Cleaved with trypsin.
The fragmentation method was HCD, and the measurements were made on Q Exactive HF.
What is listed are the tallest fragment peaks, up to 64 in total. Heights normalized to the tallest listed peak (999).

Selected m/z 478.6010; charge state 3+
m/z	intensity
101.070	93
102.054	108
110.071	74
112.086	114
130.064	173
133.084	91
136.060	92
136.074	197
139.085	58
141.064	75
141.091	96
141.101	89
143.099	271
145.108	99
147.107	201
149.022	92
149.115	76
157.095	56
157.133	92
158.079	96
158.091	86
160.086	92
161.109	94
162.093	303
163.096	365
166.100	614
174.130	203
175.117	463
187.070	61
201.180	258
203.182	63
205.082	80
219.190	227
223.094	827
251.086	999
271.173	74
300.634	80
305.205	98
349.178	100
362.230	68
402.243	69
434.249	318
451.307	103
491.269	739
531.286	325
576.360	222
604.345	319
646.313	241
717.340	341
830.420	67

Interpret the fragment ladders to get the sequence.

Since the precursor at m/z 478.6010 has charge 3+, its neutral mass is 1432.781 Da.

y series, C-terminal end first, starting from the mass of water plus a proton (19.018):
y1 175.117: +156.099 = R
y3 402.243: +227.126 = a gap, perhaps A + R, or L/I + N, or Q + V
y4 531.286: +129.043 = E
y5 646.313: +115.027 = D
y6 717.340: +71.027 = A
y7 830.420: +113.080 = L/I
End of the y ladder to MH+: 603.37 = a gap, perhaps L/I + W, after taking off the terminal +304.21

Here is the b series, read from the N-terminus and starting from a proton (1.007):
b1 434.249: +433.242 = E with the terminal +304.21
b2 491.269: +57.020 = G
b3 604.345: +113.076 = L/I

The steps fix [iTRAQ8plex]-EGLLADE(227.126 Da)R, where a mass stands for residues that they leave open. Read L as L or I.

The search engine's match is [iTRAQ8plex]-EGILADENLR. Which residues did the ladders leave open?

Gap 227.126 -> NL (227.127)
Whole peptide: calculated 1432.783 Da, measured 1432.781.

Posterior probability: 99%
Marked peaks: 175.12 = y1 | 402.24 = y3 | 531.29 = y4 | 646.31 = y5 | 717.34 = y6 | 830.42 = y7 | 434.25 = b1 | 491.27 = b2 | 604.35 = b3 | 158.09 = y1-NH3 | 271.17 = y2-NH3 | 576.36 = a3 | 102.05 = E immonium | 112.09 = R-NH3 immonium